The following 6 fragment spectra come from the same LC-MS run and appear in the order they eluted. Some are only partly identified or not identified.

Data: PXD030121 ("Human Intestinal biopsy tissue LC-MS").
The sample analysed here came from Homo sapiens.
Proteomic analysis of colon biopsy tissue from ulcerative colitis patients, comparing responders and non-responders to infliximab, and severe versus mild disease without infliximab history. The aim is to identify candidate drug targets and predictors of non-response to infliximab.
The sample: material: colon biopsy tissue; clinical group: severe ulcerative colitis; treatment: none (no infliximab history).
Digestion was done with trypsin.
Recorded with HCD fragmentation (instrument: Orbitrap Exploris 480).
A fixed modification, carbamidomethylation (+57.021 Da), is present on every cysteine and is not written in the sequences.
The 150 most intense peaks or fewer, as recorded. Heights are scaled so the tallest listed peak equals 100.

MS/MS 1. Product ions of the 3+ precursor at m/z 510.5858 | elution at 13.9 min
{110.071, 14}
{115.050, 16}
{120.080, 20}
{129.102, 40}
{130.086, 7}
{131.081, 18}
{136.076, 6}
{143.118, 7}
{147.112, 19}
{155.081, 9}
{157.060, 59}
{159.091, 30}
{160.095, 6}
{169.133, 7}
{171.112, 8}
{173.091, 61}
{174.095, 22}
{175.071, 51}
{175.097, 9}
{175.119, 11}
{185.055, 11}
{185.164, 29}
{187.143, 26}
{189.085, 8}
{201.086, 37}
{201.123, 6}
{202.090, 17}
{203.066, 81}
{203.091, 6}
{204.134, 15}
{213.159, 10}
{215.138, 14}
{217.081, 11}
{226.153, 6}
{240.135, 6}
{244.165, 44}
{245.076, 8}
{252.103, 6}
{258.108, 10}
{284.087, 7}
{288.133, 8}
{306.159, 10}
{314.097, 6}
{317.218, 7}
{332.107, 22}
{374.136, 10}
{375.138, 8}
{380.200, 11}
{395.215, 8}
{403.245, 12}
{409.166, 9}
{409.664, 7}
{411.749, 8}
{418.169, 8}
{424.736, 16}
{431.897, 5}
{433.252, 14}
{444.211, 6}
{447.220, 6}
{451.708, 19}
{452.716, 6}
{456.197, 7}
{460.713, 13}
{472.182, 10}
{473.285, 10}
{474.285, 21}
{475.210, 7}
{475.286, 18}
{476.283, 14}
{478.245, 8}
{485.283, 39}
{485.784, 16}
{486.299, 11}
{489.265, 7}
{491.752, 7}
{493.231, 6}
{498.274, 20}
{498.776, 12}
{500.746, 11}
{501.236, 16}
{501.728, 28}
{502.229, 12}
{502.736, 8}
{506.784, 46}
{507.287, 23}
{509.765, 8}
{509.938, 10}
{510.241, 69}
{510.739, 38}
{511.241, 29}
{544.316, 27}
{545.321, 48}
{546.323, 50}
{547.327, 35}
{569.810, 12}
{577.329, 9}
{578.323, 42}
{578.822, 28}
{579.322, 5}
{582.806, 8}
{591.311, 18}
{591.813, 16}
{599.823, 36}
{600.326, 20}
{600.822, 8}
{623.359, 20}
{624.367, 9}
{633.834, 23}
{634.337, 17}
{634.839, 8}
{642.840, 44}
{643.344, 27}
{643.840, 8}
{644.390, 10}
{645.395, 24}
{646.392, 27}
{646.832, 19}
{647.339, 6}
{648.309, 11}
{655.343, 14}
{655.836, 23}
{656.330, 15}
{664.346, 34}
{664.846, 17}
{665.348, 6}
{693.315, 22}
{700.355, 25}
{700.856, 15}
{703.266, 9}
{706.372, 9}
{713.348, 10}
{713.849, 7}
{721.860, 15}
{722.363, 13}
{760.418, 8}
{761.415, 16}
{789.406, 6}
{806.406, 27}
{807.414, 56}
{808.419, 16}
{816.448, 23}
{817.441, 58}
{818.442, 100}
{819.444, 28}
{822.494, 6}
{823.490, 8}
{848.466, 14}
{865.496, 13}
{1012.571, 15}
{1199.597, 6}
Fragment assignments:
y1+ +K: 147.11
y2+ +P: 244.17
y4+ +NK: 486.30
y5+ +H: 623.36
y7+ +AK(carb): 865.50
y7++: 433.25
y8+ +F: 1012.57
y8++: 506.78
y9++ +W: 599.82
y10++ +E: 664.35
y11++ +D: 721.86
b2+ +SD: 203.07
b3+ +E: 332.11
y1-H2O+: 129.10
y1-NH3+: 130.09
y2-H2O+: 226.15
y7-NH3+: 848.47
y7-NH3++: 424.74
y8-NH3++: 498.27
y9-NH3++: 591.31
y10-H2O++: 655.34
y10-NH3++: 655.84
y11-NH3++: 713.35
b2-H2O+: 185.06
b3-H2O+: 314.10
a2+: 175.07
internal-AK(carb)H: 380.20
H immonium: 110.07
F immonium: 120.08
W immonium: 159.09
W immonium isotope: 160.10
y8-NH3++ isotope: 498.78
y8++ isotope: 507.29
y9-NH3++ isotope: 591.81
y9++ isotope: 600.33
y9++ 2nd isotope: 600.82
y5+ isotope: 624.37
y10++ isotope: 664.85
y10++ 2nd isotope: 665.35
y11-NH3++ isotope: 713.85
y11++ isotope: 722.36
Best hit: SDEWFAK(carb)HNKPK (fairly high)
Mods: carbamylation on K7
Bond coverage: 9 of 11
Protein: Glyoxalase domain-containing protein 4 (GLOD4, Q9HC38)
Species: Homo sapiens

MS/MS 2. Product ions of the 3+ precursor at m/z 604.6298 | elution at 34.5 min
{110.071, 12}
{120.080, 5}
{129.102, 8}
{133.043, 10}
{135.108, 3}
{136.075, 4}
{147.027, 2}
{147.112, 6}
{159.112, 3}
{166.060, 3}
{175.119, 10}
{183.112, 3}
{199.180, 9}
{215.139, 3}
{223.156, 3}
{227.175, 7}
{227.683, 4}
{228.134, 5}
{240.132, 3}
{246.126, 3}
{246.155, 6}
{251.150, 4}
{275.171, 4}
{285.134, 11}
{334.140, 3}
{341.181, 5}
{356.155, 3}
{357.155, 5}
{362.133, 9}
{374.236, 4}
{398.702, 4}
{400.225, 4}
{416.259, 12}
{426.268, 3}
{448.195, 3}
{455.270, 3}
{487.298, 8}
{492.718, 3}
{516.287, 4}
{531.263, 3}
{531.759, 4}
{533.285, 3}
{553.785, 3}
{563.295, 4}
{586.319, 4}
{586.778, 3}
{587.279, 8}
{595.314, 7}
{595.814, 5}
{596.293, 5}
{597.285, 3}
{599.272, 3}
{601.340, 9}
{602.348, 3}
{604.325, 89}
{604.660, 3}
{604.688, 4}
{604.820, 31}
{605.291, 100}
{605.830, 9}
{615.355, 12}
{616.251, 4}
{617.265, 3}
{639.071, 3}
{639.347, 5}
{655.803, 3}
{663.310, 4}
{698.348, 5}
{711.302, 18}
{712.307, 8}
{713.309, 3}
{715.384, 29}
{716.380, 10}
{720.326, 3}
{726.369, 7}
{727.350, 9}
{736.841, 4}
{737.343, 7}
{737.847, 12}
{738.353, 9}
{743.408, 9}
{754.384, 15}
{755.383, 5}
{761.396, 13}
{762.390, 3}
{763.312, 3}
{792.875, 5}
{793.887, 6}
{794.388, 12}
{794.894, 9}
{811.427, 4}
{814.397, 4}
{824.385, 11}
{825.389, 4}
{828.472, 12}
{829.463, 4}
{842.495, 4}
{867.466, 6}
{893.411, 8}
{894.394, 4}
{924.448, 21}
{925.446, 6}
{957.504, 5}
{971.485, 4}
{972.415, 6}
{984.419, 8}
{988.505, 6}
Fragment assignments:
y1+ +R: 175.12
y2+ +A: 246.16
y4+ +GL: 416.26
y5+ +A: 487.30
y6+ +N: 601.34
y7+ +N: 715.38
y8+ +I: 828.47
y9+ +C: 988.51
b7+: 711.30
b7++: 356.16
b8+ +I: 824.39
b9+ +C: 984.42
b9++: 492.72
b12++ +INN: 663.31
y7-NH3+: 698.35
y8-NH3+: 811.43
y9-NH3+: 971.49
H immonium: 110.07
C(cam) immonium: 133.04
y6+ isotope: 602.35
b7+ isotope: 712.31
b7+ 2nd isotope: 713.31
b8+ isotope: 825.39
Best hit: SQHSGVDICINNAGLAR (high)
Mods: only the fixed ones
Bond coverage: 9 of 16
Protein: Dehydrogenase/reductase SDR family member 11 (DHRS11, Q6UWP2)
Species: Homo sapiens

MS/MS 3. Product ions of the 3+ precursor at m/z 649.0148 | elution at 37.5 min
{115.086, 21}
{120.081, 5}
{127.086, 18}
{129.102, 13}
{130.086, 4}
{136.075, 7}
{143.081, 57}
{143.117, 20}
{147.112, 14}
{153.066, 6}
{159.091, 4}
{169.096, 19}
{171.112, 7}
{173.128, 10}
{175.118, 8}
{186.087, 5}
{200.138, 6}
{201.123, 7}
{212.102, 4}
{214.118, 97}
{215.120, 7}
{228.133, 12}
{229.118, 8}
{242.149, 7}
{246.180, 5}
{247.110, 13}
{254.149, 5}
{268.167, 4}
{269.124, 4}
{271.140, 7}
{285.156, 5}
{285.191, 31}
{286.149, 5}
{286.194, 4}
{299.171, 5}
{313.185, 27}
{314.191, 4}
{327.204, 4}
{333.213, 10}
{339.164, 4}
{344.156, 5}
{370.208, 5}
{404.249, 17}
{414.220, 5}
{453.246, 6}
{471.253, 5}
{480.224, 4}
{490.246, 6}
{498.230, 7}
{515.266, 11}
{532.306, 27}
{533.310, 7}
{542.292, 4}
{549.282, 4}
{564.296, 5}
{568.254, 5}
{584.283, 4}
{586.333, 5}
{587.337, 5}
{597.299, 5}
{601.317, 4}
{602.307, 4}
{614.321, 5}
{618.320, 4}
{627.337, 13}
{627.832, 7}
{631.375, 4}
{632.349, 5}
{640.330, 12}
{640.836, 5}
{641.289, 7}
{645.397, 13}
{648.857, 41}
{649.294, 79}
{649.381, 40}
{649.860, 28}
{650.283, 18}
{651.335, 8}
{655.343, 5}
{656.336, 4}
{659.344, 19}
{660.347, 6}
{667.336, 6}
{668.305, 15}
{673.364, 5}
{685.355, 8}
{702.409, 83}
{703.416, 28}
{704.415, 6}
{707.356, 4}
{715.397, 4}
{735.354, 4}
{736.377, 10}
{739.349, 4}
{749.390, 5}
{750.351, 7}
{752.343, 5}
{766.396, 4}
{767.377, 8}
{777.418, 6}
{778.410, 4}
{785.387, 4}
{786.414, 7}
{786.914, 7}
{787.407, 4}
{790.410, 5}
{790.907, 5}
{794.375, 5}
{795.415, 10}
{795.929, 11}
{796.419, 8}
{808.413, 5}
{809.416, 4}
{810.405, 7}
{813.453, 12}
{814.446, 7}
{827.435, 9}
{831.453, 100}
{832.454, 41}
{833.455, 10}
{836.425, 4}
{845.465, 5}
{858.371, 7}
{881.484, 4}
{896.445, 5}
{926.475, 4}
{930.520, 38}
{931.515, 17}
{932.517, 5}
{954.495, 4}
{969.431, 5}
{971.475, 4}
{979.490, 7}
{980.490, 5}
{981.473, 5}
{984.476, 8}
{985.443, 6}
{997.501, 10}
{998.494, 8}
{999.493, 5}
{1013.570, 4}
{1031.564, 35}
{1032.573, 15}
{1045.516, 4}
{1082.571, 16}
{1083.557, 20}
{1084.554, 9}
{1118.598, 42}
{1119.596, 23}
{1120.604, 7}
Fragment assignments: no ion series assigned
Best hit: no reliable match

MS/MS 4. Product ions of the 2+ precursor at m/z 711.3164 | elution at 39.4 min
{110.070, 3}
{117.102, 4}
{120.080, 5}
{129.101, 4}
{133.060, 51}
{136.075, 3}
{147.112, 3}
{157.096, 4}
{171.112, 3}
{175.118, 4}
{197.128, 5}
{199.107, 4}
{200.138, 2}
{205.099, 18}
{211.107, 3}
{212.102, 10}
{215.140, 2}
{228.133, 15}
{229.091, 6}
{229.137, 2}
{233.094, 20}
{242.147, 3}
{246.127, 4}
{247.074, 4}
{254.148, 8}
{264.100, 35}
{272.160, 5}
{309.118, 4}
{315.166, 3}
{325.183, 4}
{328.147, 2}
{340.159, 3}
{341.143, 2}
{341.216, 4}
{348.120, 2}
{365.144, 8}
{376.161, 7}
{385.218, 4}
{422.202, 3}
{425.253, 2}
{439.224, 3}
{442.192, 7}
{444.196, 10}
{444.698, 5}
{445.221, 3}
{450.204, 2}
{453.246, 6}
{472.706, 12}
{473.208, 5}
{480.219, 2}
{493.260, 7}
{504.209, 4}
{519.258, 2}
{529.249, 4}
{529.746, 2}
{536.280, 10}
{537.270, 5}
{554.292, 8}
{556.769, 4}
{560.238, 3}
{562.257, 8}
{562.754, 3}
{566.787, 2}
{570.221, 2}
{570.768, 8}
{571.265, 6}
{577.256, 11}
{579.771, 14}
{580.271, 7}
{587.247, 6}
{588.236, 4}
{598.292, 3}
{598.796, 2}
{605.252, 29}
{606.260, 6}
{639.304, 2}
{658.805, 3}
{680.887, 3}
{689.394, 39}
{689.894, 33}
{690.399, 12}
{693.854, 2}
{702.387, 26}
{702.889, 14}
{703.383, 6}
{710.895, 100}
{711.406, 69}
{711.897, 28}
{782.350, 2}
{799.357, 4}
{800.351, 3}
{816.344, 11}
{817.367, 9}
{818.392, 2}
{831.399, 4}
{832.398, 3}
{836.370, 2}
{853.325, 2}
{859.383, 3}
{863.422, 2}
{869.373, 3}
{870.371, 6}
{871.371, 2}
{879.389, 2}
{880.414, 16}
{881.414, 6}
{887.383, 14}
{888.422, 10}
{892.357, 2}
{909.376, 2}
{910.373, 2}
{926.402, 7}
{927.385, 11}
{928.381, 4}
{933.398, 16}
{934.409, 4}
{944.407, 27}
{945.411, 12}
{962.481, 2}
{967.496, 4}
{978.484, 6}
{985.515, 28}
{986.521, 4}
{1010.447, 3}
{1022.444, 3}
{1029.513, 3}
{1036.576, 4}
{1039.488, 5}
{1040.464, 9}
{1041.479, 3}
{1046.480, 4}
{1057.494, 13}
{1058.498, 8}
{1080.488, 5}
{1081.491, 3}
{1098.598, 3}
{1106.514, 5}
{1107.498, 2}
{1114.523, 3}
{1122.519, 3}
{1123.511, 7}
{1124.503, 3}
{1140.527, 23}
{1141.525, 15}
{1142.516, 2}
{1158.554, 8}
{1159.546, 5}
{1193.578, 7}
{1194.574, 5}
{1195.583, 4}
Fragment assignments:
y1+ +N: 133.06
y2+ +M: 264.10
y3+ +T: 365.14
b2+ +TP: 199.11
b3+ +E: 328.15
b4+ +N: 442.19
b5+ +Y: 605.25
b7+ +PN: 816.34
b8+ +A: 887.38
b9+ +G: 944.41
b10+ +L: 1057.49
y2-NH3+: 247.07
y3-NH3+: 348.12
b5-H2O+: 587.25
b5-NH3+: 588.24
b8-H2O+: 869.37
b8-NH3+: 870.37
b9-H2O+: 926.40
b9-NH3+: 927.39
b10-H2O+: 1039.49
b10-NH3+: 1040.46
b11-H2O+: 1140.53
a2+: 171.11
a5+: 577.26
internal-AGL: 242.15
internal-GLT-H2O: 254.15
internal-GLT: 272.16
internal-PNAG: 340.16
internal-PEN: 341.14
internal-PNAGL: 453.25
internal-PENY: 504.21
internal-PNAGLT: 554.29
Y immonium: 136.08
b5+ isotope: 606.26
b8-NH3+ isotope: 871.37
b9-NH3+ isotope: 928.38
b9+ isotope: 945.41
b10+ isotope: 1058.50
b11-H2O+ isotope: 1141.53
Best hit: TPENYPNAGLTMN (high)
Mods: none
Bond coverage: 10 of 12
Protein: Plasminogen (PLG, P00747)
Species: Homo sapiens

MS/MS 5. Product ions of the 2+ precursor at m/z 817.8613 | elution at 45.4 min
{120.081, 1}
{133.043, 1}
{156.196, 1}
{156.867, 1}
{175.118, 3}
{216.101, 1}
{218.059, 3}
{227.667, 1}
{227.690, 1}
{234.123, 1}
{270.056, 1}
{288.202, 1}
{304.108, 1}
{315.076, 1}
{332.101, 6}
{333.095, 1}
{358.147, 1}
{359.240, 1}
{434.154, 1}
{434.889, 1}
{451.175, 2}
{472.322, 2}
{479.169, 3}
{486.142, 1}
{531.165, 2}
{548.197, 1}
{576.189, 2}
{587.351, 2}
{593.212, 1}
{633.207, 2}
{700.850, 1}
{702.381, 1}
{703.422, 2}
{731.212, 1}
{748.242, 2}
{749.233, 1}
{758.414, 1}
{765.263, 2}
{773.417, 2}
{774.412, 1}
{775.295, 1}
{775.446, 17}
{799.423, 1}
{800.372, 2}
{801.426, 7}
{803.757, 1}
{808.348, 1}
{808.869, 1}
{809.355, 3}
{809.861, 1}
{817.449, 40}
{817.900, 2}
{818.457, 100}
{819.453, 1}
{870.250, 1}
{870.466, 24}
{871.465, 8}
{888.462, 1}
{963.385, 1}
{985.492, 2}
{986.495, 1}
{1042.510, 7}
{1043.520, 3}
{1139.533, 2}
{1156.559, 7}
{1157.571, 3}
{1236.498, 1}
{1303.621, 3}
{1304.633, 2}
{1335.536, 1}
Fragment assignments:
y1+ +R: 175.12
y2+ +L: 288.20
y3+ +A: 359.24
y4+ +L: 472.32
y5+ +D: 587.35
y6+ +D: 702.38
y7+ +A: 773.42
y8+ +P: 870.47
y9+ +D: 985.49
y10+ +G: 1042.51
y11+ +N: 1156.56
y12+ +F: 1303.62
b2+ +CG: 218.06
b3+ +N: 332.10
b4+ +F: 479.17
b5+ +N: 593.21
b7+ +GD: 765.26
y11-NH3+: 1139.53
b3-NH3+: 315.08
b5-NH3+: 576.19
b6-NH3+: 633.21
b7-NH3+: 748.24
a1+: 133.04
a3+: 304.11
a4+: 451.18
precursor-NH3++: 809.36
F immonium: 120.08
precursor-NH3++ isotope: 809.86
y8+ isotope: 871.47
y9+ isotope: 986.50
y10+ isotope: 1043.52
y11+ isotope: 1157.57
y12+ isotope: 1304.63
Best hit: CGNFNGDPADDLALR (high)
Mods: only the fixed ones
Bond coverage: 13 of 14
Protein: IgGFc-binding protein (FCGBP, Q9Y6R7)
Species: Homo sapiens

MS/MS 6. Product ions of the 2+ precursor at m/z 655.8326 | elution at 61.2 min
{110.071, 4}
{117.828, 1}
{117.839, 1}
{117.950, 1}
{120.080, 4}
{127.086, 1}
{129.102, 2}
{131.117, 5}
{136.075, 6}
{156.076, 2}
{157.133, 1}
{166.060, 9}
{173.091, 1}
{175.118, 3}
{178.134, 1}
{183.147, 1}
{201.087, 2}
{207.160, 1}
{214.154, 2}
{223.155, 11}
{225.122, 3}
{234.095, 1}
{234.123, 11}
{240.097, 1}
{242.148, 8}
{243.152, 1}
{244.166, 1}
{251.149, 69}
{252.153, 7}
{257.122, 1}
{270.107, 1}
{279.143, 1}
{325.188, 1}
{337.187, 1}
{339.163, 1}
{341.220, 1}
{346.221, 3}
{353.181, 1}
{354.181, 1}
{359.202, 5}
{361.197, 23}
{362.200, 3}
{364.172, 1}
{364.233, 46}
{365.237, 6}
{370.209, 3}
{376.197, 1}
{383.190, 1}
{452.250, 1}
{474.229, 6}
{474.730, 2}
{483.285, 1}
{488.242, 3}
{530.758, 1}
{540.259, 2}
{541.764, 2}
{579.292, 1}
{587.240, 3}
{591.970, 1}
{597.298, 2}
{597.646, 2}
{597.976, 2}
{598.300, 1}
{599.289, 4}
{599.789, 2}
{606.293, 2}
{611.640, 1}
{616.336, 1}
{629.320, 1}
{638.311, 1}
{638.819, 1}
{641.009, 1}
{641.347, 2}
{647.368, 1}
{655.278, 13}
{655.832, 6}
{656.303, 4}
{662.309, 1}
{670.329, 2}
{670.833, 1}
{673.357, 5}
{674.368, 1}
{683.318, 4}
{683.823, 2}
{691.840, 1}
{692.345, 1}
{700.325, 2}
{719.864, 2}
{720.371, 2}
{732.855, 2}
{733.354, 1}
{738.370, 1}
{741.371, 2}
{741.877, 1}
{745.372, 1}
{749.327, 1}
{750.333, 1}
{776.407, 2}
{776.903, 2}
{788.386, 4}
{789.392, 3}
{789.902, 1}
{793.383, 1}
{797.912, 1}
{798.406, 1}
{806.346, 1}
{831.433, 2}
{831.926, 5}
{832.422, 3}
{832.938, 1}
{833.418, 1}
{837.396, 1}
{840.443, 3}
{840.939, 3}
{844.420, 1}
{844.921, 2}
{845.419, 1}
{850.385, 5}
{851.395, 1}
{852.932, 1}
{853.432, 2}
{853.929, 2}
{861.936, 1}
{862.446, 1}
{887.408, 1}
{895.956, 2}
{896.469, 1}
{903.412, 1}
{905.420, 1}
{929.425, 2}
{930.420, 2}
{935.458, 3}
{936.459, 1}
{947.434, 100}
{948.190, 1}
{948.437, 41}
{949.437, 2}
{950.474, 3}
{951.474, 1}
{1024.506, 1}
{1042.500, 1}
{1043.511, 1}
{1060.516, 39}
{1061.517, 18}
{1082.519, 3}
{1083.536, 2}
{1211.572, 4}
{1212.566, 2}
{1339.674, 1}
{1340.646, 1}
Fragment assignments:
y1+ +R: 175.12
y2+ +W: 361.20
y4+ +WD: 662.31
y5+ +S: 749.33
y6+ +T: 850.39
y7+ +P: 947.43
y8+ +L: 1060.52
y8++: 530.76
y9++ +H: 599.29
b2+ +LH: 251.15
b3+ +L: 364.23
b6++ +PTS: 325.19
b8+ +WD: 950.47
y7-H2O+: 929.43
y8-H2O+: 1042.50
b3-H2O+: 346.22
a2+: 223.16
precursor++: 655.83
internal-PTSWD: 587.24
H immonium: 110.07
b2+ isotope: 252.15
y2+ isotope: 362.20
b3+ isotope: 365.24
y9++ isotope: 599.79
y5+ isotope: 750.33
y6+ isotope: 851.40
y7+ isotope: 948.44
y7+ 2nd isotope: 949.44
b8+ isotope: 951.47
y8-H2O+ isotope: 1043.51
y8+ isotope: 1061.52
Best hit: LHLPTSWDWR (high)
Mods: none
Bond coverage: 8 of 9
Protein: Dipeptidyl peptidase 1 (CTSC, P53634)
Species: Homo sapiens